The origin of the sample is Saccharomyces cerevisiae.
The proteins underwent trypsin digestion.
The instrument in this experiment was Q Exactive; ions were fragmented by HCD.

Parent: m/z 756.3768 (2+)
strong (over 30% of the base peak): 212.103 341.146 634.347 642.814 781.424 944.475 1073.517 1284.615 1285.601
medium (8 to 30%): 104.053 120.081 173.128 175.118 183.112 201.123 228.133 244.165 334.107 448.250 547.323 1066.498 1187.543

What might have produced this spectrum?
* LNPNEYFSVTTAR, very strong, 99%

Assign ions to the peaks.
175.118 (y(1)), 448.250 (y(4)), 547.323 (y(5)), 634.347 (y(6)), 781.424 (y(7)), 944.475 (y(8)), 1073.517 (y(9)), 1284.615 (y(11)), 642.814 (y(11)^2), 228.133 (b(2)), 173.128 (internal-VT-CO), 183.112 (internal-VT-H2O), 201.123 (internal-VT), 212.103 (internal-NP), 341.146 (internal-PNE), 120.081 (Imm-F)

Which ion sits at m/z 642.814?
The signal at m/z 642.814 is annotated y(11)^2: the last 11 residues (PNEYFSVTTAR), charge 2+.

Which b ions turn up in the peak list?
b2.